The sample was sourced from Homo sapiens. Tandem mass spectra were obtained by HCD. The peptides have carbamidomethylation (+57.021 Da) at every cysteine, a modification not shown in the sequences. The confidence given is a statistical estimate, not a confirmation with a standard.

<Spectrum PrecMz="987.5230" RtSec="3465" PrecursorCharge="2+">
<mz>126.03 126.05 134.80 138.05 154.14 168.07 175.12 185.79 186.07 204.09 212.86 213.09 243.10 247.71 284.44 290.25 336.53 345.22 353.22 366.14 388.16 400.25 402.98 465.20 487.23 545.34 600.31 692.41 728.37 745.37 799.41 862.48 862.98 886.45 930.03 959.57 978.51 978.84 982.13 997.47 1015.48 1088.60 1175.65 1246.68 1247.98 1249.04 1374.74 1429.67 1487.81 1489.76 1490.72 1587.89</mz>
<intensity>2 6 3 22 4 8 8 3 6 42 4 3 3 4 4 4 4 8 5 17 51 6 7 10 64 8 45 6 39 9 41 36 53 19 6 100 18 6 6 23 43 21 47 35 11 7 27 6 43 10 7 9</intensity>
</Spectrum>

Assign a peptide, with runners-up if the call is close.
SYHVLQASEPGLFSLGLR
Certainty: 0.99

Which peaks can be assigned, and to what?
175.12 (y_1), 345.22 (y_3), 545.34 (y_5), 692.41 (y_6), 959.57 (y_9), 1088.60 (y_10), 1175.65 (y_11), 1246.68 (y_12), 1374.74 (y_13), 1487.81 (y_14), 862.48 (y_16(2+)), 388.16 (b_3), 487.23 (b_4), 600.31 (b_5), 728.37 (b_6), 799.41 (b_7), 886.45 (b_8), 1015.48 (b_9), 997.47 (b_9-H2O), 978.51 (precursor-H2O(2+)), 862.98 (y_16(2+) isotope)

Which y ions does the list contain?
y1, y3, y5, y6, y9, y10, y11, y12, y13, y14 and y16.